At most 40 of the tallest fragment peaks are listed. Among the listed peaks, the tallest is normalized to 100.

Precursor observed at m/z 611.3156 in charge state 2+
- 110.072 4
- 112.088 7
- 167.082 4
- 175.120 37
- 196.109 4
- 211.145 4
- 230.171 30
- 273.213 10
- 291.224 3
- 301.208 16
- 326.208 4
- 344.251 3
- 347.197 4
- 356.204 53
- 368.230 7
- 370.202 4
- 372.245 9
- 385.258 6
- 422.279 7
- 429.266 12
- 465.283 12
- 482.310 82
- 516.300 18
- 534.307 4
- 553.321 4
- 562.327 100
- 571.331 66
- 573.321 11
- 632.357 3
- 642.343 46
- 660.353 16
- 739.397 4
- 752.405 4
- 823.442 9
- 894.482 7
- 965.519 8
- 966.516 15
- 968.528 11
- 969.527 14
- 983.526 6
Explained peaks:
| m/z | ion |
|---|---|
| 175.120 | y1 |
| 385.258 | y3 |
| 482.310 | y4 |
| 301.208 | b1 |
| 372.245 | b2 |
| 429.266 | b3 |
| 516.300 | b4 |
| 573.321 | b5 |
| 368.230 | y3-NH3 |
| 465.283 | y4-NH3 |
| 752.405 | y8-H3PO4 |
| 823.442 | y9-H3PO4 |
| 642.343 | b6-H3PO4 |
| 739.397 | b7-H3PO4 |
| 273.213 | a1 |
| 344.251 | a2 |
| 562.327 | prec-H3PO4^2 |
| 211.145 | internal PL |
| 112.088 | R-NH3 immonium |
| 230.171 | cleaved tag |
Best hit: [TMT6plex]-AAGSGS[Phospho]PPLR
Chance of being right: 0.99
Calculated mass: 1220.6117 Da; Precursor mass error: +4.0 ppm; Matched intensity: 64%; Bond coverage: 8 of 9; Source protein: AP-4 complex accessory subunit RUSC2 (Rusc2, Q80U22); Taxon: Mus musculus; Measured neutral mass: 1220.617 Da; Residues whose order the peaks leave open: P8-L9

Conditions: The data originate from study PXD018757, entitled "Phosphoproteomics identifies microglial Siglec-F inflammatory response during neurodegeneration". Sample organism: Mus musculus. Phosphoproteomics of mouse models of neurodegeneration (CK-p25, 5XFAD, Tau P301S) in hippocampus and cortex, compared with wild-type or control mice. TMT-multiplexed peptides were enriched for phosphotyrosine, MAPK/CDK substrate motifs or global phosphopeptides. Sample details: method: TMT labelled, phosphopeptide enrichment, LC-MS/MS. Digest: trypsin. The fragments were produced by HCD.